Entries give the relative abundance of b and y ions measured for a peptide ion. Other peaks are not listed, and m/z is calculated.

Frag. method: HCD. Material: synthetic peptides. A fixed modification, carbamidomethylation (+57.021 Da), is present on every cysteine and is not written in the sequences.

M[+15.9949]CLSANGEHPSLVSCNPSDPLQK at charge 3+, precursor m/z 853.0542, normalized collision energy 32
147.113 15 y1
275.171 13 y2
308.073 54 b2
388.255 6 y3
392.714 4 y7 2+
421.157 33 b3
485.308 100 y4
600.335 6 y5
771.385 8 y14 2+
784.420 26 y7
839.914 5 y15 2+
898.463 8 y8
932.947 6 y17 2+
989.968 8 y18 2+
1069.003 23 y20 2+
1125.545 6 y21 2+
1145.526 18 y10
1244.594 7 y11
1541.763 15 y14

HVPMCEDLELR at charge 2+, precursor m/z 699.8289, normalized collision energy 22
237.135 64 b2
288.203 2 y2
530.330 2 y4
581.765 11 y9 2+
631.299 4 y10 2+
869.328 1 b7
1111.455 2 b9
1162.523 100 y9
1261.592 1 y10

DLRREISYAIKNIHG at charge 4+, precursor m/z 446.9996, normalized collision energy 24
213.098 11 y2
284.664 11 y5 2+
326.182 4 y3
341.206 7 y6 2+
435.743 8 b7 2+
440.225 24 y4
487.272 10 b12 3+
501.772 5 y9 2+
517.275 18 b8 2+
519.627 8 y13 3+
524.967 21 b13 3+
552.793 100 b9 2+
568.320 34 y5
609.336 49 b10 2+
673.383 12 b11 2+

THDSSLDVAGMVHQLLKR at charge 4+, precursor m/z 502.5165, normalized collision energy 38
175.119 90 y1
239.114 59 b2
303.214 16 y2
354.141 31 b3
378.662 4 b7 2+
397.753 82 y6 2+
416.298 17 y3
441.173 12 b4
447.288 30 y7 2+
512.808 9 y8 2+
528.205 32 b5
529.382 44 y4
541.319 46 y9 2+
576.837 50 y10 2+
626.371 5 y11 2+
641.289 13 b6
657.441 99 y5
756.316 68 b7
794.500 100 y6
855.384 6 b8
893.568 23 y7

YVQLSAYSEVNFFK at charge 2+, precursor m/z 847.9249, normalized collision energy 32
147.113 14 y1
263.139 55 b2
294.181 28 y2
391.198 100 b3
441.250 22 y3
504.282 10 b4
517.253 2 y8 2+
555.293 49 y4
591.314 2 b5
654.361 27 y5
662.351 3 b6
783.404 16 y6
870.436 57 y7
1033.499 51 y8
1104.536 39 y9
1191.568 87 y10
1304.652 39 y11
1432.711 12 y12

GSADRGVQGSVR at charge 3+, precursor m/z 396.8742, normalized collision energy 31
145.061 13 b2
175.119 23 y1
181.113 1 y3 2+
273.653 1 y5 2+
274.187 4 y2
361.219 7 y3
418.241 50 y4
429.749 21 y8 2+
487.262 31 y9 2+
522.781 100 y10 2+
544.247 6 b6
546.299 19 y5
566.297 3 y11 2+
643.316 10 b7
645.368 1 y6
702.389 8 y7